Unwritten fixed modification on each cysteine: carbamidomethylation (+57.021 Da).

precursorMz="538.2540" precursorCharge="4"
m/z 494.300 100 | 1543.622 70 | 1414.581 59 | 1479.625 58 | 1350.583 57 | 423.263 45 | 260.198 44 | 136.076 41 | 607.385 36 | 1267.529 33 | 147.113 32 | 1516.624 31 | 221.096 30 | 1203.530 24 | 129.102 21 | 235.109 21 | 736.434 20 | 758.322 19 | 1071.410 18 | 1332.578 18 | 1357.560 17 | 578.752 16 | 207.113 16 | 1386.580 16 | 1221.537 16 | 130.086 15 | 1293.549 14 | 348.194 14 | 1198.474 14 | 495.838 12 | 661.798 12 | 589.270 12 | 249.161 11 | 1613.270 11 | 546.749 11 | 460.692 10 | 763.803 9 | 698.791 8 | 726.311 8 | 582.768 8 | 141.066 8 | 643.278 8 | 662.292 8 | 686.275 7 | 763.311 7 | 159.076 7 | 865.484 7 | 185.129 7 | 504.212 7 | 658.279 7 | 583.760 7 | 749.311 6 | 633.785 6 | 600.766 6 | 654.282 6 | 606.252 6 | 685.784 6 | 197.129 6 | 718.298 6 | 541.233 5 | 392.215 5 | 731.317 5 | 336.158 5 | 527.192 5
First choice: ADLEM[Oxidation]QIESLTEELAYLK, carrying a potassium ion in place of a proton (+37.956 Da) at an undetermined site
Confidence in the match: 40%
Precursor neutral mass: 2148.987 Da
Fragment assignments: y4 = 494.300; b13 = 1543.622; b12 = 1414.581; b13-CH4SO = 1479.625; b12-CH4SO = 1350.583; y3 = 423.263; y2 = 260.198; Y immonium = 136.076; y5 = 607.385; b11-H2O = 1267.529; y1 = 147.113; y1-H2O = 129.102; int. AY = 235.109; y6 = 736.434; b9 = 1071.410; int. AY-CO = 207.113; b11-CH4SO = 1221.537; y1-NH3 = 130.086; int. LAY = 348.194; int. LA = 185.129

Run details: Biological source: Homo sapiens. Peptides were generated by digestion with trypsin. What were the spectra measured on? Orbitrap Fusion Lumos. The peak lists were processed by MaxQuant, which moves fragments of known charge to their 1+ m/z.